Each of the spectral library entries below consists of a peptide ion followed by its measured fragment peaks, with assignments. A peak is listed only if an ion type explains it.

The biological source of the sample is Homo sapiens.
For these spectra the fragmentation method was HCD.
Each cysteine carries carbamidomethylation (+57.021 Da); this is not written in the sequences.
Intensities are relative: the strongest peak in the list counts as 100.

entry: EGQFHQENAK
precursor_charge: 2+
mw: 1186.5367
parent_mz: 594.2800
peakList:
  - [110.072, 64, "imm H"]
  - [120.082, 40, "imm F"]
  - [129.103, 54, "y1-H2O"]
  - [130.087, 30, "y1-NH3"]
  - [147.114, 36, "y1"]
  - [218.151, 29, "y2"]
  - [297.122, 42, "b3-H2O"]
  - [315.131, 12, "b3"]
  - [529.755, 33, "y9++"]
  - [572.266, 13, "y5-NH3"]
  - [581.250, 12, "b5-H2O"]
  - [585.271, 100, "p-H2O++"]
  - [589.297, 15, "y5"]
  - [726.356, 40, "y6"]
  - [873.430, 34, "y7"]
Match confidence: 99%

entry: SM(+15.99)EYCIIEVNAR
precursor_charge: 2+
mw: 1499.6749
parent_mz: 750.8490
peakList:
  - [133.044, 6, "imm C(cam)"]
  - [171.077, 23, "b2-CH4SO"]
  - [175.120, 20, "y1"]
  - [199.181, 7, "internal II-CO"]
  - [227.176, 11, "internal II"]
  - [235.076, 75, "b2"]
  - [246.157, 7, "y2"]
  - [277.087, 9, "internal M(+15.99)E"]
  - [300.121, 25, "b3-CH4SO"]
  - [324.103, 5, "internal YC"]
  - [343.175, 8, "y3-NH3"]
  - [346.109, 6, "b3-H2O"]
  - [360.201, 19, "y3"]
  - [364.119, 56, "b3"]
  - [435.135, 8, "internal EYC-H2O"]
  - [440.151, 5, "internal M(+15.99)EY"]
  - [453.146, 5, "internal EYC"]
  - [459.270, 30, "y4"]
  - [463.185, 6, "b4-CH4SO"]
  - [499.188, 11, "a4"]
  - [527.183, 9, "b4"]
  - [588.313, 49, "y5"]
  - [701.398, 76, "y6"]
  - [814.483, 56, "y7"]
  - [974.514, 100, "y8"]
  - [1137.578, 57, "y9"]
  - [1248.610, 9, "y10-H2O"]
  - [1266.621, 53, "y10"]
Match confidence: 99%

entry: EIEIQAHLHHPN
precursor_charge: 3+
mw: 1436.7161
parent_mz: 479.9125
peakList:
  - [110.071, 14, "imm H"]
  - [213.087, 9, "y2-NH3"]
  - [215.139, 49, "a2"]
  - [225.123, 26, "b2-H2O"]
  - [230.113, 100, "y2"]
  - [243.133, 7, "b2"]
  - [275.124, 9, "internal HH"]
  - [354.165, 11, "b3-H2O"]
  - [367.171, 11, "y3"]
  - [377.690, 9, "y6++"]
  - [388.209, 7, "internal HLH"]
  - [413.208, 17, "y7++"]
  - [468.727, 41, "y8-NH3++"]
  - [477.237, 19, "y8++"]
  - [504.230, 12, "y4"]
  - [525.267, 9, "y9-NH3++"]
  - [533.780, 31, "y9++"]
  - [589.296, 30, "y10-H2O++"]
  - [589.796, 31, "y10-H2O++ 13C"]
  - [598.301, 41, "y10++"]
  - [617.314, 9, "y5"]
  - [754.374, 8, "y6"]
  - [825.411, 12, "y7"]
Match confidence: 99%